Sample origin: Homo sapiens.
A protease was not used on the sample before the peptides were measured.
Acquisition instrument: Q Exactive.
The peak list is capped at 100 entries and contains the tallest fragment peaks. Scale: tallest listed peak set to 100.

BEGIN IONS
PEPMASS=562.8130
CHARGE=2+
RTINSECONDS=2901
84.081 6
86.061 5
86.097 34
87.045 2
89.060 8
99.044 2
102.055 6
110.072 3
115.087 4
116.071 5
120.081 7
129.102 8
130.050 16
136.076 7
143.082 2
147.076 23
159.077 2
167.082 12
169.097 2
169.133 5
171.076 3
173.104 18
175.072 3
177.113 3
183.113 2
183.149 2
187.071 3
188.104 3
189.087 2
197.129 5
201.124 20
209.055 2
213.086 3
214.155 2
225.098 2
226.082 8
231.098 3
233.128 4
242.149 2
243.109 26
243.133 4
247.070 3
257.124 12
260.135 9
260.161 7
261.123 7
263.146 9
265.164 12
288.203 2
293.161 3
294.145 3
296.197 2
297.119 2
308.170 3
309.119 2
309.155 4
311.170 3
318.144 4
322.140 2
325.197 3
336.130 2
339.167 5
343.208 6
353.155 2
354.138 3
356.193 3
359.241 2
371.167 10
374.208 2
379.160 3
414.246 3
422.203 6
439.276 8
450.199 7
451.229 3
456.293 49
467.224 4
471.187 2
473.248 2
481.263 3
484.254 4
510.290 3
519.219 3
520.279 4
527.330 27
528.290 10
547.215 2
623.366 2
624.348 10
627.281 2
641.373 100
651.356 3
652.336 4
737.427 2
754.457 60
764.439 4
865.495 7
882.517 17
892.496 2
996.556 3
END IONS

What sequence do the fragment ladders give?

The precursor ion at m/z 562.8130 carries charge 2+, so its neutral mass is 1123.611 Da.

y fragments, read from the C-terminus, starting with one water and one proton (19.018):
y2 288.203: +269.185 = a gap that could be L/I + R
y3 359.241: +71.038 = A
y4 456.293: +97.052 = P
y5 527.330: +71.037 = A
y6 641.373: +114.043 = N
y7 754.457: +113.084 = L/I
y8 882.517: +128.060 = Q
y9 996.556: +114.039 = N
From the last y ion to the intact peptide (MH+): 128.06 = a gap that could be Q, or A + G

b series, N-terminal end first, starting from the mass of a proton (1.007):
b? 243.109: +242.102 = a gap that could be N + Q
b? 371.167: +128.058 = Q
b? 484.254: +113.087 = L/I

From these steps alone: [128.06]NQLNAPA[269.185]. L = Leu or Ile.

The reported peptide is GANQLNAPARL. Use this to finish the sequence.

GA weighs 128.059, for the gap of 128.06.
RL weighs 269.185, for the gap of 269.185.
Total: 1123.610 Da calculated, 1123.611 Da from the precursor.

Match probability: 99%
Labelled peaks: 288.203 y2 | 359.241 y3 | 456.293 y4 | 527.330 y5 | 641.373 y6 | 754.457 y7 | 882.517 y8 | 996.556 y9 | 243.109 b3 | 371.167 b4 | 484.254 b5 | 624.348 y6-NH3 | 737.427 y7-NH3 | 865.495 y8-NH3 | 225.098 b3-H2O | 226.082 b3-NH3 | 353.155 b4-H2O | 354.138 b4-NH3 | 467.224 b5-NH3 | 169.097 int(AP) | 214.155 int(QL-CO) | 242.149 int(QL) | 325.197 int(PAR) | 356.193 int(NQL) | 86.097 L/I immonium